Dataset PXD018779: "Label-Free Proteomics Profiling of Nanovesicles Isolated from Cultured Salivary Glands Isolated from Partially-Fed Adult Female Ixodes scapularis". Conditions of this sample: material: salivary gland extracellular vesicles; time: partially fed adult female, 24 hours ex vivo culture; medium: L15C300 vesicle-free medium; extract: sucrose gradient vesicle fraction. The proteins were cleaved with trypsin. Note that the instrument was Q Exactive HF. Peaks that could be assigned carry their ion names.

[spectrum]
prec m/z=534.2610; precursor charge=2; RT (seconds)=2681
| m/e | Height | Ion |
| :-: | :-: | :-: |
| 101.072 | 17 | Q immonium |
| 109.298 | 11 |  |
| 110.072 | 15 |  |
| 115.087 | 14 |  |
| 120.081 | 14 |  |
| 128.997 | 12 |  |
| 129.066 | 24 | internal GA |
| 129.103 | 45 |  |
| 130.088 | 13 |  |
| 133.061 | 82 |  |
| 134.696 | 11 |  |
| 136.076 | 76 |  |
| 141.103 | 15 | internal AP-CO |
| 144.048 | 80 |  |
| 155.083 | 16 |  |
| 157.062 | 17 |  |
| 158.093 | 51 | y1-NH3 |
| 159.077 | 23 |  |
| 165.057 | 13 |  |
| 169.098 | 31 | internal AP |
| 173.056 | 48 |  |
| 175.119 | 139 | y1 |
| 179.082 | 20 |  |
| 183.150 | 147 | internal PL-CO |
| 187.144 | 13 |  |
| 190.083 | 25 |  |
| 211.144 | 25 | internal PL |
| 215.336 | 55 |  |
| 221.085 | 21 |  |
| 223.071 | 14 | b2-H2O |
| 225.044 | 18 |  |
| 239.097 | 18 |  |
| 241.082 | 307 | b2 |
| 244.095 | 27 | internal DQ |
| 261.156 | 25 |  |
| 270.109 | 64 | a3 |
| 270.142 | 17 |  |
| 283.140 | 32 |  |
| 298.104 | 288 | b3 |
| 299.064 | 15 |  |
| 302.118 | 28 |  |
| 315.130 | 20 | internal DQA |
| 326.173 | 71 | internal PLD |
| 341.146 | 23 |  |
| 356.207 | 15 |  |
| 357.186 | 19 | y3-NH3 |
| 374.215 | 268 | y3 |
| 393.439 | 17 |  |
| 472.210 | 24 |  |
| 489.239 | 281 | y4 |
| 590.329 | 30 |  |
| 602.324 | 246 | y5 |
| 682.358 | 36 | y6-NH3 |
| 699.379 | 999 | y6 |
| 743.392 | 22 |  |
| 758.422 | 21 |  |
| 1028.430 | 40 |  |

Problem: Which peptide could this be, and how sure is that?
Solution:
  (pyro)-QEGAPLDQAR	99%